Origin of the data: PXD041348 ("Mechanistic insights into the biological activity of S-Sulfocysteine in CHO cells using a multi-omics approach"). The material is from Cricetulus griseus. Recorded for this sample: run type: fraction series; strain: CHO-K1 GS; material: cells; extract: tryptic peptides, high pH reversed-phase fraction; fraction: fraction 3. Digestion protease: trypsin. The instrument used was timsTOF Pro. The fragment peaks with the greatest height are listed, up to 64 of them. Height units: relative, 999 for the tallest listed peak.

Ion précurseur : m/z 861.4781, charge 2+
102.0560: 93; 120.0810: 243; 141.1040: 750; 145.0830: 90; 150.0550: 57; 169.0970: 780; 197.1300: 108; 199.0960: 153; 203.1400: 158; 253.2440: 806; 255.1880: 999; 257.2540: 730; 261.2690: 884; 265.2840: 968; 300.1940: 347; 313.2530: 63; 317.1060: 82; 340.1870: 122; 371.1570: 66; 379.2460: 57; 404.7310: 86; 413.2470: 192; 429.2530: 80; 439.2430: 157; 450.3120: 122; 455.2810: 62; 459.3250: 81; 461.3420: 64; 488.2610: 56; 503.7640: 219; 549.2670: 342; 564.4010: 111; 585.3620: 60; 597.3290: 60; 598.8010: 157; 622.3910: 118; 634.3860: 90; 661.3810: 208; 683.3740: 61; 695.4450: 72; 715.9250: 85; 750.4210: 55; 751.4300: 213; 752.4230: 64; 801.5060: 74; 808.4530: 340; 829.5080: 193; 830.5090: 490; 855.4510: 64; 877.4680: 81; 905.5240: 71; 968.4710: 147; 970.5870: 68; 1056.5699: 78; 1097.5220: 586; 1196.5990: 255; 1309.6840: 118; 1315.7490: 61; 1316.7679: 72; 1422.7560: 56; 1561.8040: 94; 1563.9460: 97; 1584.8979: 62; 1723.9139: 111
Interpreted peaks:
203.1400 → y2 +AL
300.1940 → y3 +P
622.3910 → b3 +[+304.2071]-FGL
751.4300 → b4 +E
808.4530 → b5 +G
968.4710 → b6 +C[+57.0215]
1097.5220 → b7 +E
1196.5990 → b8 +V
1309.6840 → b9 +L
1422.7560 → b10 +I
102.0560 → immonium E
120.0810 → immonium F
Match: [+304.2071]-FGLEGC[+57.0215]EVLIPAL
Probability: 0.99
Modified residues: a TMTpro tag on the N-terminus and carbamidomethylation on C6 | Theoretical neutral mass: 1720.9394 Da | Mass error: +1.3 ppm | Intensity explained: 20% | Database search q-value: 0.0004 | Precursor neutral mass: 1720.942 Da | Specificity: one end was not made by the enzyme | Stretches of unproven order: F1-L3, A12-L13